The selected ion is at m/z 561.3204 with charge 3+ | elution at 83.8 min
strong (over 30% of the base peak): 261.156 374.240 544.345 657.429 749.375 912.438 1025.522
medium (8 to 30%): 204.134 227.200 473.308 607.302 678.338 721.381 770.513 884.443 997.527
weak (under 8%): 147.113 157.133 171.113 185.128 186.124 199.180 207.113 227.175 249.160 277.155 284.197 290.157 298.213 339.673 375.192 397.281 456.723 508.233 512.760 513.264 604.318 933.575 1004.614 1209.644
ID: [Carbamidomethyl]-MRYVAAYLLAVLGGK
Confidence: about even, 50%
Alternatives: M[Carbamidomethyl]RYVAAYLLAVLGGK (less likely, 10%)
Neutral mass: 1680.939 Da
Interpreted peaks (best match):
  147.113 y(1)
  157.133 LA-28 internal
  171.113 VA internal
  185.128 LA internal
  186.124 y(2)-18
  199.180 LL-28 internal
  204.134 y(2)
  227.175 LL internal
  249.160 YL-28 internal
  261.156 y(3)
  277.155 YL internal
  284.197 LAV internal
  298.213 LLA internal
  339.673 b(5)^2+
  374.240 y(4)
  375.192 b(6)^2+
  397.281 LLAV internal
  456.723 b(7)^2+
  473.308 y(5)
  508.233 b(3)
  513.264 b(8)^2+
  544.345 y(6)
  607.302 b(4)
  657.429 y(7)
  678.338 b(5)
  721.381 a(6)
  749.375 b(6)
  770.513 y(8)
  884.443 a(7)
  912.438 b(7)
  933.575 y(9)
  997.527 a(8)
  1004.614 y(10)
  1025.522 b(8)
  1209.644 b(10)

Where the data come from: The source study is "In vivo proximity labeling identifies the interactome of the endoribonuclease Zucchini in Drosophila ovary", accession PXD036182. Organism(s): Drosophila melanogaster. Conditions of this sample: material: ovary; genotype: transgenic Zucchini-TurboID; treatment: bait: Zucchini-TurboID; extract: streptavidin-enriched biotinylated peptides. Protein digestion was performed with trypsin. Peptides were fragmented with HCD and the spectra were recorded on Orbitrap Eclipse.